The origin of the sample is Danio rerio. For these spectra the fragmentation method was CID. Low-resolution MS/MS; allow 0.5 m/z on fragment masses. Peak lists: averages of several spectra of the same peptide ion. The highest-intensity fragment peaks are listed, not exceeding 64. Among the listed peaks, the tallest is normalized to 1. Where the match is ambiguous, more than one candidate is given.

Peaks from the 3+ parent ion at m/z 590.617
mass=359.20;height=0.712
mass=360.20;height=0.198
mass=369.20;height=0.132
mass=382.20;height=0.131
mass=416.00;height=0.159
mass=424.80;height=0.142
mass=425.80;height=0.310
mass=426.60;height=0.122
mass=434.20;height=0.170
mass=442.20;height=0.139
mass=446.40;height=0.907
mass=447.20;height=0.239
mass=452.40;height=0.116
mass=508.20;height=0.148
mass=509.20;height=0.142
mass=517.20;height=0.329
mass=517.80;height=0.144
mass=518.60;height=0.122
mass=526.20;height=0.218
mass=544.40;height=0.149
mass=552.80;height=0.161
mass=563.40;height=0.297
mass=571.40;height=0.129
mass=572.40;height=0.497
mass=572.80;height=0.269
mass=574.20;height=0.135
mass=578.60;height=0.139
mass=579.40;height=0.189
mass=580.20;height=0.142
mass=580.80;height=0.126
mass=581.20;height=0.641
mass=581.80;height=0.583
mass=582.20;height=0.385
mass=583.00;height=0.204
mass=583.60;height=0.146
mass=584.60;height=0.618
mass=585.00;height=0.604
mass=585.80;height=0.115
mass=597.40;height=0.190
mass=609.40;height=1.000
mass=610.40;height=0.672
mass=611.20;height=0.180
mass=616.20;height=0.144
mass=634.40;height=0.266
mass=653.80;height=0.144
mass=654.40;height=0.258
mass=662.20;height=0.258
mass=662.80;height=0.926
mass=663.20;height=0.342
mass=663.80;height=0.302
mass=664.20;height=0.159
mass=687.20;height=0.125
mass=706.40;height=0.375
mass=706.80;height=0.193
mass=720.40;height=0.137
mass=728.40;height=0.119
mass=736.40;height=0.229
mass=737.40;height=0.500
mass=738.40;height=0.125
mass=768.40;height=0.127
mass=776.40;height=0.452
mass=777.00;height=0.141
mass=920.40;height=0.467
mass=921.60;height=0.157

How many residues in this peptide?
Length: 15 residues.

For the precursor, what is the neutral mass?
(m/z − 1.00728) × 3 = 1768.829 Da.

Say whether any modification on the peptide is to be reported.
The answer is no.

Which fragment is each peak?
mz,ion
359.20,y3
360.20,y3 isotope
425.80,y7++
434.20,b4
446.40,y4
447.20,y4 isotope
517.20,b9++
581.20,b10++
584.60,precursor-H2O+++
609.40,y5
662.80,b11++
706.40,b12++
720.40,y6-NH3
737.40,y6
738.40,y6 isotope
776.40,y13++
920.40,b8
921.60,b8 isotope

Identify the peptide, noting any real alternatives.
SMSKDELELQYSPSR, near certain, 99%

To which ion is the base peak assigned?
The identity of the m/z 609.40 peak is y5: the last 5 residues (YSPSR), charge 1+.

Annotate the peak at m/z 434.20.
mz=434.20; ion=b4; description=the first 4 residues (SMSK), charge 1+